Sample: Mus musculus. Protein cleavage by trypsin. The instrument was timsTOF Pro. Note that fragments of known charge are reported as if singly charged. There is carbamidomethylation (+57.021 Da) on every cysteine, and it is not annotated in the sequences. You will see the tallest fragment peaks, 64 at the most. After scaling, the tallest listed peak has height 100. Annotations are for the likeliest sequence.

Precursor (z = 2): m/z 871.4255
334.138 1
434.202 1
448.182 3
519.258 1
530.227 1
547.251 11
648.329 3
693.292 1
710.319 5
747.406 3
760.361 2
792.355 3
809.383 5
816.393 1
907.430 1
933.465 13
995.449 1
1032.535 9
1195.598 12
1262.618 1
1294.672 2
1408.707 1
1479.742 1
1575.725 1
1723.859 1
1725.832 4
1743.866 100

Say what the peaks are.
[(434.202, "y4"), (648.329, "y5 +K(+86.04)"), (747.406, "y6 +V"), (933.465, "y8 +DA"), (1032.535, "y9 +V"), (1195.598, "y10 +Y"), (1294.672, "y11 +V"), (1408.707, "y12 +N"), (1479.742, "y13 +A"), (334.138, "b3 +DFA"), (448.182, "b4 +N"), (547.251, "b5 +V"), (710.319, "b6 +Y"), (809.383, "b7 +V"), (995.449, "b9 +DA"), (530.227, "b5-NH3"), (693.292, "b6-NH3"), (792.355, "b7-NH3"), (519.258, "a5")]

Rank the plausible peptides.
- DFANVYVDAVK(+86.04)DSGR	90%

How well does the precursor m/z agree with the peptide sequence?
That is an error of +2.6 ppm, since the calculated m/z is 871.4232.